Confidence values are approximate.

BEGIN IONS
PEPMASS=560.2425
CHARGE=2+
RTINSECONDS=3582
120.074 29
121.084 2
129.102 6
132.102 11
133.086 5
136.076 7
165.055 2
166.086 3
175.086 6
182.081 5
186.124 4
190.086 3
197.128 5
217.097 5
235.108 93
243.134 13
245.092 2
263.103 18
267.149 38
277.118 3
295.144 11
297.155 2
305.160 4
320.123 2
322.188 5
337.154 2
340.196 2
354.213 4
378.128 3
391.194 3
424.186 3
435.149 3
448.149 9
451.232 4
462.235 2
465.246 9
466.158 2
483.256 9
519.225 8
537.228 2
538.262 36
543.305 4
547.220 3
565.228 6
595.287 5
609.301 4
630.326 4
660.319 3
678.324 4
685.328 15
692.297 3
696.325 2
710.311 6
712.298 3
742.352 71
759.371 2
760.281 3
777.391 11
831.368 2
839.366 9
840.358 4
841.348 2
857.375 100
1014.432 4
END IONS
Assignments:
166.086 y1 +F
322.188 y2 +R
451.232 y3 +E
538.262 y4 +S
685.328 y5 +F
742.352 y6 +G
857.375 y7 +D
263.103 b2 +DF
378.128 b3 +D
435.149 b4 +G
305.160 y2-NH3
839.366 y7-H2O
840.358 y7-NH3
245.092 b2-H2O
235.108 a2
320.123 int(FDG)
Matches:
#1 DFDGFSERF (99%)
Modified residues: none | Error: +3.2 ppm | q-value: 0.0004

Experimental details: The sample under study is from Homo sapiens. Recorded for this sample: strain: C1R.B*35:01; material: B-lymphoblastoid cells; genotype: transfected with HLA-B*35:01; treatment: uninfected; extract: HLA class I peptides immunopurified with W6/32 antibody; fraction: pool 4. There was no protease digestion in this experiment. Instrument = Q Exactive.